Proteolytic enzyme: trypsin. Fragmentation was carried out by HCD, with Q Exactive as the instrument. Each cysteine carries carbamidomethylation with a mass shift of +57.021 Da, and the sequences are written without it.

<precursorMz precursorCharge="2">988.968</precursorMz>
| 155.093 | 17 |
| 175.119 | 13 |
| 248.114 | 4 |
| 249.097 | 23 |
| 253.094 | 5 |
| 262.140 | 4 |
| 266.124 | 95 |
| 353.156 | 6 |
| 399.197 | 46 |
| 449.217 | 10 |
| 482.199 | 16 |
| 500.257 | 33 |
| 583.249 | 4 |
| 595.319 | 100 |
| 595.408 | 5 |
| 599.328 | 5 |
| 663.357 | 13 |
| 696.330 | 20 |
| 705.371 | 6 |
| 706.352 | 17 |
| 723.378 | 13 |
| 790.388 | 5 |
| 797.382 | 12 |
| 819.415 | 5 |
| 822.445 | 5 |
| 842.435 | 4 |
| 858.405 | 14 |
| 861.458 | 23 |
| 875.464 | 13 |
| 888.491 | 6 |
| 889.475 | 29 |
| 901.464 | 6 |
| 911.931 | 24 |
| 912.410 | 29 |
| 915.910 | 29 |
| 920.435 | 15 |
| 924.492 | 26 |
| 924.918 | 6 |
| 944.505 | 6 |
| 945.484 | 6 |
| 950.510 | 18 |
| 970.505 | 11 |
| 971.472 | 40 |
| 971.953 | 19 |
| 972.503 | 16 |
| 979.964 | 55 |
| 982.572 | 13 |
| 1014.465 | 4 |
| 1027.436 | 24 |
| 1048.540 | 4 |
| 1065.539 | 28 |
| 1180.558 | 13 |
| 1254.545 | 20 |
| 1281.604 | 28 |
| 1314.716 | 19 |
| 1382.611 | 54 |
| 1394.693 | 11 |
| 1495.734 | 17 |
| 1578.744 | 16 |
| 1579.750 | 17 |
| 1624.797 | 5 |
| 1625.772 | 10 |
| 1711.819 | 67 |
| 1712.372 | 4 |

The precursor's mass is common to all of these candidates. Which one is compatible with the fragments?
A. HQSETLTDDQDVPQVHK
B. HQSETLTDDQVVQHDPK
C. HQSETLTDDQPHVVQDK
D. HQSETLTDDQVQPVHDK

Answer: D (HQSETLTDDQVQPVHDK).

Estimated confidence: 99%
Marked peaks:
595.319 → y5
266.124 → b2
1711.819 → y15
979.964 → precursor-H2O++
1382.611 → b12
399.197 → y3
915.910 → b16++
912.410 → b8
1065.539 → y9
1281.604 → y11
1027.436 → b9
911.931 → y16-NH3++
249.097 → b2-NH3
696.330 → b6
1254.545 → b11
950.510 → y8
1579.750 → b14 isotope
706.352 → y6-NH3
1495.734 → y13
482.199 → b4
1578.744 → b14
920.435 → y16++
858.405 → b15++
1180.558 → y10
723.378 → y6
797.382 → b7
1394.693 → y12
449.217 → internal-PVHD
705.371 → y6-H2O
353.156 → b3
253.094 → internal-HD
822.445 → y7
1624.797 → y14
583.249 → b5
248.114 → b2-H2O
262.140 → y2